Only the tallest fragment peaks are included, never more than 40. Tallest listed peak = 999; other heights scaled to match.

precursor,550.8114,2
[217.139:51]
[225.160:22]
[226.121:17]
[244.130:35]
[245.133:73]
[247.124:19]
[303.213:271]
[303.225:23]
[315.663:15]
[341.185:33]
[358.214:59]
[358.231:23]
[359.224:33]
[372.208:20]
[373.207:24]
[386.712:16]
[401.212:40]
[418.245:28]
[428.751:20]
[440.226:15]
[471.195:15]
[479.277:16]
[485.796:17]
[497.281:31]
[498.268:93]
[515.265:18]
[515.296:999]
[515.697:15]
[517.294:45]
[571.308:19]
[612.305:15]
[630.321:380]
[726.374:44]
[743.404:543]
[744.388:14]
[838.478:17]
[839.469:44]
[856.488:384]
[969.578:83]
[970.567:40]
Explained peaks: y2 at 303.213, y3 at 418.245, y4 at 515.296, y5 at 630.321, y5++ at 315.663, y6 at 743.404, y6++ at 372.208, y7 at 856.488, y7++ at 428.751, y8 at 969.578, b2 at 245.133, b3 at 358.214, y3-NH3 at 401.212, y4-H2O at 497.281, y4-NH3 at 498.268, y5-H2O at 612.305, y6-NH3 at 726.374, y7-H2O at 838.478, y7-NH3 at 839.469, a2 at 217.139, internal-DK at 244.130, internal-PDK at 341.185
Proposed sequence: MLIIDPDKR (near certain, 99%)
Calculated monoisotopic mass: 1099.6060 Da | Error: +2.1 ppm | Bonds covered: 7 of 8 | Measured neutral mass: 1099.608 Da | Residues the ladder does not order: K8-R9

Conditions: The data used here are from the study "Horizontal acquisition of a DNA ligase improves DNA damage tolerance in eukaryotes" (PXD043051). The sample derives from Adineta vaga. Sample conditions: material: whole animal soluble protein extract. Proteolysis: trypsin. MS instrument: timsTOF Pro.